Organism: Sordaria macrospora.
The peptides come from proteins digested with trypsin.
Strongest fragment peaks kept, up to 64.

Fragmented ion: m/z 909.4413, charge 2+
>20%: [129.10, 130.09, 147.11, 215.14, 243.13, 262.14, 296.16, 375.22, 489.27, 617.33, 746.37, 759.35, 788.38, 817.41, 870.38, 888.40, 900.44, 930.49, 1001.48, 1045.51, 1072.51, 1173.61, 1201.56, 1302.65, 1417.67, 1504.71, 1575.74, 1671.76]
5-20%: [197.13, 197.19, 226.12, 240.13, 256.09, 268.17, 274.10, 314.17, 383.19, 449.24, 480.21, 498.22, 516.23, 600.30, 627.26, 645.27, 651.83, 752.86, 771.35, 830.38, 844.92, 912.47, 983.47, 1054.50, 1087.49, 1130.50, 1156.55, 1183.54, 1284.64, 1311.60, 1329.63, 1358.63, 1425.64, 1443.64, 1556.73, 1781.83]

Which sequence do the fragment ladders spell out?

From precursor m/z 909.4413 and charge 2+, the neutral mass comes to 1816.868 Da.

From a start of water plus a proton (19.018), the y ions read from the C-terminal end:
y1 147.11: +128.09 = K
y2 262.14: +115.03 = D
y3 375.22: +113.08 = L/I
y4 489.27: +114.05 = N
y5 617.33: +128.06 = Q
y6 746.37: +129.04 = E
y7 817.41: +71.04 = A
y8 930.49: +113.08 = L/I
y9 1045.51: +115.02 = D
y10 1173.61: +128.10 = K
y11 1302.65: +129.04 = E
y12 1417.67: +115.02 = D
y13 1504.71: +87.04 = S
y14 1575.74: +71.03 = A
From the final y ion to the full peptide (MH+): 242.14 = a gap that may be E + L/I, or K + N (this step gives no order)

From the N-terminus, the b series, with one proton (1.007) as its origin:
b2 243.13: +242.12 = a gap that may be E + L/I, or K + N (this step gives no order)
b3 314.17: +71.04 = A
b5 516.23: +202.06 = a gap that may be A + M, or D + S (this step gives no order)
b6 645.27: +129.04 = E
b8 888.40: +243.13 = a gap that may be D + K, or R + S (this step gives no order)
b9 1001.48: +113.08 = L/I
b10 1072.51: +71.03 = A
b11 1201.56: +129.05 = E
b12 1329.63: +128.07 = Q

Putting the steps together: [gap 242.12]ASDEKDLAEQNLDK. This is not a full sequence. L stands for leucine or isoleucine, which have the same mass.

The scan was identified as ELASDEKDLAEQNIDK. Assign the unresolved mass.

242.12 = EL (calculated 242.127)
The whole peptide comes to 1816.869 Da, against 1816.868 measured.

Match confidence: very high, 99%
Assigned peaks: 129.10 y1-H2O, 130.09 y1-NH3, 147.11 y1, 215.14 a2, 243.13 b2, 256.09 ASD-H2O internal, 262.14 y2, 274.10 ASD internal, 296.16 b3-H2O, 314.17 b3, 375.22 y3, 383.19 b4-H2O, 489.27 y4, 498.22 b5-H2O, 516.23 b5, 600.30 y5-NH3, 617.33 y5, 627.26 b6-H2O, 645.27 b6, 651.83 y11^2, 746.37 y6, 752.86 y13^2, 788.38 y14^2, 817.41 y7, 844.92 y15^2, 870.38 b8-H2O, 888.40 b8, 900.44 precursor-H2O^2, 912.47 y8-H2O, 930.49 y8, 983.47 b9-H2O, 1001.48 b9, 1045.51 y9, 1054.50 b10-H2O, 1072.51 b10, 1173.61 y10, 1183.54 b11-H2O, 1201.56 b11, 1284.64 y11-H2O, 1302.65 y11, 1311.60 b12-H2O, 1329.63 b12, 1417.67 y12, 1425.64 b13-H2O, 1443.64 b13, 1504.71 y13, 1556.73 b14, 1575.74 y14, 1671.76 b15